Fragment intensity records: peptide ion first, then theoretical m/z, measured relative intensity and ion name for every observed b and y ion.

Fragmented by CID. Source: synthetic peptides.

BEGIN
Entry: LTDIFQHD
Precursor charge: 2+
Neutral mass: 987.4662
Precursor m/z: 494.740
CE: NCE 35
774.342 [999] y6
546.231 [655] y4
215.139 [293] b2
443.250 [241] b4
330.166 [207] b3
659.315 [190] y5
428.222 [121] b7++
875.389 [121] y7
399.162 [103] y3
271.104 [86] y2
438.198 [69] y7++
590.318 [69] b5
718.377 [34] b6
END

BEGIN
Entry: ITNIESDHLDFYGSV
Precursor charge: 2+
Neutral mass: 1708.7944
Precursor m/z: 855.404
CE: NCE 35
796.865 [999] b14++
1285.606 [809] b11
1448.669 [719] b12
1138.537 [480] b10
1139.500 [410] y10
724.838 [300] b12++
753.349 [300] b13++
1268.543 [240] y11
425.203 [180] y4
572.271 [170] y5
1505.691 [160] b13
1023.511 [120] b9
773.368 [80] b7
262.140 [60] y3
442.266 [60] b4
571.309 [60] b5
643.307 [60] b11++
687.298 [60] y6
748.339 [60] y13++
1052.468 [60] y9
910.427 [50] b8
1495.670 [50] y13
937.441 [40] y8
1381.627 [40] y12
329.182 [30] b3
455.717 [30] b8++
570.254 [30] y10++
634.775 [30] y11++
798.862 [30] y14++
800.383 [30] y7
658.341 [20] b6
526.738 [10] y9++
END

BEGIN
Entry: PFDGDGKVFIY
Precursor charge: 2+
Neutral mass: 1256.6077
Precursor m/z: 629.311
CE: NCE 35
538.774 [999] b10++
1013.494 [500] y9
963.457 [453] b9
532.204 [421] b5
1076.541 [343] b10
717.320 [297] b7
360.155 [281] b3
726.419 [250] y6
816.389 [219] b8
482.232 [203] b9++
898.467 [203] y8
295.165 [172] y2
245.128 [156] b2
1160.562 [109] y10
589.225 [94] b6
442.234 [78] y3
182.081 [62] y1
417.177 [62] b4
841.445 [62] y7
408.698 [31] b8++
507.251 [31] y9++
541.302 [31] y4
580.785 [16] y10++
669.397 [16] y5
END

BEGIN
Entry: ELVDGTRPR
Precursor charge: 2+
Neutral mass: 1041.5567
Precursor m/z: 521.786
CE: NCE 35
293.675 [999] y5++
457.229 [265] b4
586.342 [163] y5
272.172 [143] y2
400.722 [61] y7++
351.188 [51] y6++
243.134 [41] b2
701.369 [41] y6
771.400 [41] b7
175.119 [31] y1
342.202 [20] b3
868.452 [20] b8
800.437 [10] y7
913.521 [10] y8
END